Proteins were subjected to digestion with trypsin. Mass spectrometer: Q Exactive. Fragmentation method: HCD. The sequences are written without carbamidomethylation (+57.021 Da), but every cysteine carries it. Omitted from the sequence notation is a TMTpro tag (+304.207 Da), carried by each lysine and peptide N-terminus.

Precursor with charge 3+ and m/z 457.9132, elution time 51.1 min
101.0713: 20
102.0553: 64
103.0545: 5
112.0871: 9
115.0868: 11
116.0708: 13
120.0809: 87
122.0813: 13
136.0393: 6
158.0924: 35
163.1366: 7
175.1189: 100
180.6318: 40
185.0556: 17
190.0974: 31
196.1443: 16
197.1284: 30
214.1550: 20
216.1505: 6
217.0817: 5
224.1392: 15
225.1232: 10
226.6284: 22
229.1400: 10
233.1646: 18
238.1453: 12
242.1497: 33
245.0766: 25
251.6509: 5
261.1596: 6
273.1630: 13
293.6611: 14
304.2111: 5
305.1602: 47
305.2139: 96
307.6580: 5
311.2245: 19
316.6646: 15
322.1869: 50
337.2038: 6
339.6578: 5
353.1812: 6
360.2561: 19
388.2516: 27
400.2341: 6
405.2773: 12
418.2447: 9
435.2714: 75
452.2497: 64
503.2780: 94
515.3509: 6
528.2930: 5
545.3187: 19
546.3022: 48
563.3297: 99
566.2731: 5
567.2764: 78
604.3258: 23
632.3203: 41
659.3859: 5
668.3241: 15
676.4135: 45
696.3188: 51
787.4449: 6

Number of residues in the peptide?
8 amino acid residues.

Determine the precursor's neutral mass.
1370.718 Da, the result of (m/z minus 1.00728) times 3.

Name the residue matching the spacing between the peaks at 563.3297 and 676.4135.
With a residue mass of 113.0841, leucine or isoleucine (L/I) matches the gap of 113.0838.

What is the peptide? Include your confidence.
{"M(ox)DELQLFR": "very high, 99%"}

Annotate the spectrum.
{"175.1189": "y1", "322.1869": "y2", "435.2714": "y3", "563.3297": "y4", "676.4135": "y5", "452.2497": "b1", "567.2764": "b2", "696.3188": "b3", "158.0924": "y1-NH3", "305.1602": "y2-NH3", "418.2447": "y3-NH3", "545.3187": "y4-H2O", "546.3022": "y4-NH3", "659.3859": "y5-NH3", "787.4449": "y6-H2O", "503.2780": "b2-CH4SO", "632.3203": "b3-CH4SO", "668.3241": "a3", "214.1550": "internal-LQ-CO", "217.0817": "internal-DE-CO", "233.1646": "internal-LF-CO", "242.1497": "internal-LQ", "245.0766": "internal-DE", "261.1596": "internal-LF", "101.0713": "imm Q", "102.0553": "imm E", "112.0871": "imm R-NH3", "120.0809": "imm F", "305.2139": "intact tag"}

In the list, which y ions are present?
y1, y2, y3, y4 and y5.

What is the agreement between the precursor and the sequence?
m/z calculated: 457.9136. Resulting error: -0.8 ppm.

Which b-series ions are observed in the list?
b1, b2 and b3.

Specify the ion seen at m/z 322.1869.
At m/z 322.1869 the ion is y2, which denotes the last 2 residues (FR), charge 1+.